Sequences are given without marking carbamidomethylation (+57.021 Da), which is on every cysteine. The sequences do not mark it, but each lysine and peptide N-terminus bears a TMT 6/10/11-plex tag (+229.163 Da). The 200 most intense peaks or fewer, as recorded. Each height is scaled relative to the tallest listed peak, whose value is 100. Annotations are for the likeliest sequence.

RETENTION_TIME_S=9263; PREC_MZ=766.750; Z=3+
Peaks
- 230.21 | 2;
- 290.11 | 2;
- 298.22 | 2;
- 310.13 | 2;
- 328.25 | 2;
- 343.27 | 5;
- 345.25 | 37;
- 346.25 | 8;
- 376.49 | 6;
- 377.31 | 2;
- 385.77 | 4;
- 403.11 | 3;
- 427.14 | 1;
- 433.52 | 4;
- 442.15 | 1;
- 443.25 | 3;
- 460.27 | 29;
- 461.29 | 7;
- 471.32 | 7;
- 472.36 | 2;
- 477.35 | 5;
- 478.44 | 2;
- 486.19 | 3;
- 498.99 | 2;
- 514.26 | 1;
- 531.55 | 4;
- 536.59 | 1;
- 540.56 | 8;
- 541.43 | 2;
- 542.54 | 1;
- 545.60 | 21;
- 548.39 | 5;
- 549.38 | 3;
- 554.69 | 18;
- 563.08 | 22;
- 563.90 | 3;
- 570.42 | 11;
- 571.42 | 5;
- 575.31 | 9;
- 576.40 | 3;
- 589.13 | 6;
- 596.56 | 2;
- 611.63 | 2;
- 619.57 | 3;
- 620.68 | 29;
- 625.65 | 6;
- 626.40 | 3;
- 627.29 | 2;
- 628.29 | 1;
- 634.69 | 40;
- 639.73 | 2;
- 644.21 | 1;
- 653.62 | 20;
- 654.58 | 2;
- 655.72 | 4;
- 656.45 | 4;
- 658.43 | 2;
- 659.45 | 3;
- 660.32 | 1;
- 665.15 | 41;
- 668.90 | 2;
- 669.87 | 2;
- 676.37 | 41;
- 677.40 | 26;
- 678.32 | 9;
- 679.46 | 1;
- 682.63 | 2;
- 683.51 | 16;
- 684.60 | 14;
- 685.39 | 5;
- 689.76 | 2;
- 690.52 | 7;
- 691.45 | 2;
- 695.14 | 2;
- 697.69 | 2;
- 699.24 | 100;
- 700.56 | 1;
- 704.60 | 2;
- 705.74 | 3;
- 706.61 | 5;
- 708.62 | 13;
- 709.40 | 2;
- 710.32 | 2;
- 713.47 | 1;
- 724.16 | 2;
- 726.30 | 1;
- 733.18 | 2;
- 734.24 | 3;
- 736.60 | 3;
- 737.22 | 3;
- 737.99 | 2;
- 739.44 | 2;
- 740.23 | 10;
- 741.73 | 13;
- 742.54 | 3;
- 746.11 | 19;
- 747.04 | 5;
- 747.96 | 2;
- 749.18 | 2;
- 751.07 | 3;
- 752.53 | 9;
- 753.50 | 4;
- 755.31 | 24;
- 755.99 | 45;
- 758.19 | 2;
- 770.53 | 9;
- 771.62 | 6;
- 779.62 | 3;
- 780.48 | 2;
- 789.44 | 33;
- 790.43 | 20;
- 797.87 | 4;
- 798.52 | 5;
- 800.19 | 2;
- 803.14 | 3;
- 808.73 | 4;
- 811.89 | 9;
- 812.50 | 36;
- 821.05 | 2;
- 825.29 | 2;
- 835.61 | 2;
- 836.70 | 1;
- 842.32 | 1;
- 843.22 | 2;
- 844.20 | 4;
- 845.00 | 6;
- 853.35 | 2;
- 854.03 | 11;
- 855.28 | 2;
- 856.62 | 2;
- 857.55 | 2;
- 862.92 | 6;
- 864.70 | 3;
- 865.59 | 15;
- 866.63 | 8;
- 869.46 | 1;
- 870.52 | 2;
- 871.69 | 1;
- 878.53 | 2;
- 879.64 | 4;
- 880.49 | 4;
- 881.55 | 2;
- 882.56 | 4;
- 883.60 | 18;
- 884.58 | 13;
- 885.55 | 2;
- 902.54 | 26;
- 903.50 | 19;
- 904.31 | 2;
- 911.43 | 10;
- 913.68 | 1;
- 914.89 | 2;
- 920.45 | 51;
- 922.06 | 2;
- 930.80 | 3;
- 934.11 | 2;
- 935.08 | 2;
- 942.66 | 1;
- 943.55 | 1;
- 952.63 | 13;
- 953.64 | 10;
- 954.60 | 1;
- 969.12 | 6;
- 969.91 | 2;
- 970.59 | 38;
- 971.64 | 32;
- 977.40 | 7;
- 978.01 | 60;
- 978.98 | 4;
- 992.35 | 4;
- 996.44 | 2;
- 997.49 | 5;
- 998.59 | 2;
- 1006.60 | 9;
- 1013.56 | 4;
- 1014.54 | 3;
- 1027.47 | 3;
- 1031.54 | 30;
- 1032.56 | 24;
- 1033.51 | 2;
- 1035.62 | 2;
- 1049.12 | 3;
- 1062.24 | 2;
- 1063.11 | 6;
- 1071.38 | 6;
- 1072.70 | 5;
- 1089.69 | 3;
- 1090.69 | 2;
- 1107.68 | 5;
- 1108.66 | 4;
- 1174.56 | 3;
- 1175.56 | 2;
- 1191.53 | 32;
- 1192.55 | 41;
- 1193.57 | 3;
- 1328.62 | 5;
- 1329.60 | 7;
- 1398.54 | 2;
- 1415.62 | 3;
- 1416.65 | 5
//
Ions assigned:
mz,ion
345.25,y3+
460.27,y4+
575.31,y5+
676.37,y6+
789.44,y7+
902.54,y8+
1031.54,y9+
1191.53,y10+
1328.62,y11+
665.15,y11++
1415.62,y12+
708.62,y12++
343.27,b1+
471.32,b2+
570.42,b3+
683.51,b4+
770.53,b5+
883.60,b6+
970.59,b7+
1107.68,b8+
554.69,b8++
634.69,b9++
699.24,b10++
755.31,b11++
811.89,b12++
920.45,b14++
978.01,b15++
752.53,b5-H2O+
952.63,b7-H2O+
1089.69,b8-H2O+
461.29,y4+ isotope
472.36,b2+ isotope
571.42,b3+ isotope
576.40,y5+ isotope
771.62,b5+ isotope
790.43,y7+ isotope
884.58,b6+ isotope
903.50,y8+ isotope
1032.56,y9+ isotope
1108.66,b8+ isotope
Candidates, best first: {"LQVLSLSHCELITDDGIR": "99%"}
Matched intensity: 51% | Bonds covered: 15 of 17 | Neutral mass: 2297.228 Da

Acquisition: This sample is of Homo sapiens origin. Recorded for this sample: run type: fraction series; strain: Jurkat; material: cells; health: T-cell acute lymphoblastic leukemia cell line; time: 4 hours; tmt channels: vehicle (DMSO) x3, ALV1 1 µM, ALV2 1 µM; fraction: 9. Protease for the digest: trypsin. Data were collected with CID fragmentation on Orbitrap Fusion Lumos. Fragment tolerance: 0.5 m/z.